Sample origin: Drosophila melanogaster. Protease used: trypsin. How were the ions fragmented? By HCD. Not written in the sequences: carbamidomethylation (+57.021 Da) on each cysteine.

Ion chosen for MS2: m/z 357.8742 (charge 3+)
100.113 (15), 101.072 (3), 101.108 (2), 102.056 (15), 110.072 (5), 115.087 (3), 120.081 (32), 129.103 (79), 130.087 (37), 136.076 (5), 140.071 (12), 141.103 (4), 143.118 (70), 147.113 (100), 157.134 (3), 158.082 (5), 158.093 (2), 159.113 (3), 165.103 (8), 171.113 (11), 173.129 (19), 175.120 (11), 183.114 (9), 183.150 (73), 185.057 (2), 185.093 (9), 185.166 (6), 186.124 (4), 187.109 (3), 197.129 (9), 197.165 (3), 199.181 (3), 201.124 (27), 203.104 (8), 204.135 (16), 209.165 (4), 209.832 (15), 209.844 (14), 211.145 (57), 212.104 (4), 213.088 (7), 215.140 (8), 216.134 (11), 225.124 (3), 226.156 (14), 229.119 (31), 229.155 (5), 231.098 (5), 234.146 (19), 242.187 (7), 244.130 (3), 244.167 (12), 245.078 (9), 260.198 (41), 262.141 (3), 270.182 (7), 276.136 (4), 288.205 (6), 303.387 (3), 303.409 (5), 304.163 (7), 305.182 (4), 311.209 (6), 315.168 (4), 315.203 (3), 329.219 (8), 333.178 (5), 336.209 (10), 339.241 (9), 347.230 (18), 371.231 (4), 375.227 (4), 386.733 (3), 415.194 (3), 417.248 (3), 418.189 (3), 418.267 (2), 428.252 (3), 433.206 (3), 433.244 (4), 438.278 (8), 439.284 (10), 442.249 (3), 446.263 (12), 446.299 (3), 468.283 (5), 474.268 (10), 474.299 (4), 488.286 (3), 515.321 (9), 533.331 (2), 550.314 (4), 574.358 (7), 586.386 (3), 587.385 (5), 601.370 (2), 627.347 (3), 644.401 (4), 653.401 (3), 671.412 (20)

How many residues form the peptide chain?
The peptide has 10 residues.

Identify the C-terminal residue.
K (lysine).

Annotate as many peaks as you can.
Imm-K 101.108
Imm-E 102.056
y1-H2O 129.103
y1-NH3 130.087
a2 143.118
y1 147.113
b2 171.113
y2-H2O 186.124
y2-NH3 187.109
y2 204.135
y3-H2O 315.168
y3 333.178
y6++ 336.209
int(PKI) 339.241
int(KIE) 371.231
y7++ 386.733
y4-H2O 428.252
y8-H2O++ 442.249
y4 446.263
int(PKIE) 468.283
y5 574.358
y6-H2O 653.401
y6 671.412

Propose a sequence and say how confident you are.
GLETPKIEGK
Match probability: 99%

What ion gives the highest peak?
Identity of m/z 147.113: y1 - the last residue (K), charge 1+.